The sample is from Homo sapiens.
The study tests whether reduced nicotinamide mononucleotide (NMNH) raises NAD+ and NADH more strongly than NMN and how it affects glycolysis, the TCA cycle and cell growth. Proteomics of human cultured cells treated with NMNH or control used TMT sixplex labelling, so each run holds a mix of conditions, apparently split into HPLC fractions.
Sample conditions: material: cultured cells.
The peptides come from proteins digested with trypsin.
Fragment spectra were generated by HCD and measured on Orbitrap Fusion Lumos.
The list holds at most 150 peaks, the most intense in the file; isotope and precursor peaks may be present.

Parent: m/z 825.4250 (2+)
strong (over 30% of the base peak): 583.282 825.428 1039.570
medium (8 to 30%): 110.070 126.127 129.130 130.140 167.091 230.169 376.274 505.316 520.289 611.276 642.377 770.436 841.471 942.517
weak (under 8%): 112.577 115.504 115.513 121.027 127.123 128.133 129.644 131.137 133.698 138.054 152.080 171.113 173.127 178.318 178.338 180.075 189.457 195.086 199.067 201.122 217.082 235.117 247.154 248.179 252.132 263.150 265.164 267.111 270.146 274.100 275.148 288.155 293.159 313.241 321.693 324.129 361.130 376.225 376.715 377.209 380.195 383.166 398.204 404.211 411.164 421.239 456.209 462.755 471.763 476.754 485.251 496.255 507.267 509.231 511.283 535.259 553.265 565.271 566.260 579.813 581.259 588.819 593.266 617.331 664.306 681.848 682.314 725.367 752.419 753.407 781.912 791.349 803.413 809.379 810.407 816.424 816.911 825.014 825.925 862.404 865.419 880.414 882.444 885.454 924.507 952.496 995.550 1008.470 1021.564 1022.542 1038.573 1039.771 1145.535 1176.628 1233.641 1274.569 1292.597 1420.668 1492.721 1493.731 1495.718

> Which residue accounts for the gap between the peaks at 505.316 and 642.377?
The gap amounts to 137.061; the matching residue is histidine (H) at residue mass 137.059.

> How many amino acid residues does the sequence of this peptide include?
It has 13 residues.

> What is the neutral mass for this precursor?
Result 1648.835 Da; calc: (m/z − 1.00728) × 2.

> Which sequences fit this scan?
SLSEGHPTAQHEK(tmt)
ID confidence: almost certain, 99%

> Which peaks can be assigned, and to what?
376.27 is y1, 505.32 is y2, 642.38 is y3, 770.44 is y4, 841.47 is y5, 942.52 is y6, 471.76 is y6++, 1039.57 is y7, 520.29 is y7++, 1176.63 is y8, 588.82 is y8++, 1233.64 is y9, 617.33 is y9++, 681.85 is y10++, 725.37 is y11++, 781.91 is y12++, 201.12 is b2, 288.16 is b3, 611.28 is b6, 809.38 is b8, 880.41 is b9, 1008.47 is b10, 1145.54 is b11, 1274.57 is b12, 752.42 is y4-H2O, 753.41 is y4-NH3, 924.51 is y6-H2O, 462.76 is y6-H2O++, 1021.56 is y7-H2O, 1022.54 is y7-NH3, 511.28 is y7-H2O++, 579.81 is y8-H2O++, 270.15 is b3-H2O, 456.21 is b5-H2O, 593.27 is b6-H2O, 862.40 is b9-H2O, 173.13 is a2, 583.28 is a6, 816.42 is precursor-H2O++, 816.91 is precursor-NH3++, 825.43 is precursor++, 167.09 is int GH-CO, 195.09 is int GH, 217.08 is int SE, 235.12 is int HP, 267.11 is int HE, 274.10 is int SEG, 324.13 is int EGH, 398.20 is int PTAQ, 411.16 is int SEGH, 535.26 is int PTAQH, 664.31 is int PTAQHE, 110.07 is Imm-H, 230.17 is cleaved tag, 126.13 is reporter, 127.12 is reporter, 128.13 is reporter, 129.13 is reporter, 130.14 is reporter, 131.14 is reporter, 825.93 is precursor++ isotope

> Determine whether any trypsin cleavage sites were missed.
The peptide contains none.

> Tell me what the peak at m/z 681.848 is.
m/z: 681.848 | Ion: y10++ | Description: the last 10 residues (EGHPTAQHEK), charge 2+

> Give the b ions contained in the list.
b2, b3, b6, b8, b9, b10, b11 and b12.